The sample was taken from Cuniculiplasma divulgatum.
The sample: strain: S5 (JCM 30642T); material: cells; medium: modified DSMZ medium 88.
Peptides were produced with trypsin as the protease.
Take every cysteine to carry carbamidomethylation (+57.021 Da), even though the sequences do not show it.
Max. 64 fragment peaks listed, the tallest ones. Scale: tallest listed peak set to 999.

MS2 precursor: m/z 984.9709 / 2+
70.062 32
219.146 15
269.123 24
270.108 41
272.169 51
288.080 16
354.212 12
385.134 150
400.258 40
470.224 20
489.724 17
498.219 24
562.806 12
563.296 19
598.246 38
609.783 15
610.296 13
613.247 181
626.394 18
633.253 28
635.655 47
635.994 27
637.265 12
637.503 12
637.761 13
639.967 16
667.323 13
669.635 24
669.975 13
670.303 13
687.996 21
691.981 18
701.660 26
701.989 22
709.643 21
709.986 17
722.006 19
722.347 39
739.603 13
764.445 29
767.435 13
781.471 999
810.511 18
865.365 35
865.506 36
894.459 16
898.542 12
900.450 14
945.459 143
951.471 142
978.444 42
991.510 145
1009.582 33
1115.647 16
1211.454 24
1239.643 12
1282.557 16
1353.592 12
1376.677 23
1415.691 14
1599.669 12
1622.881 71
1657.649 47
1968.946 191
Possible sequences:
  FSKEDEELPYDLENLK - 90%
Modified residues: none | Formula: C88H133N19O32 | Mass error: -4.6 ppm | Matched intensity: 14% | Cleavages seen: 4 of 15 | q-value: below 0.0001 | Order not shown by the fragments: F1-E7, Y10-D11, L12-K16
Explained peaks:
489.72  b8++
865.37  b7
894.46  y7
978.44  b8
991.51  y8
1353.59  b11
1968.95  p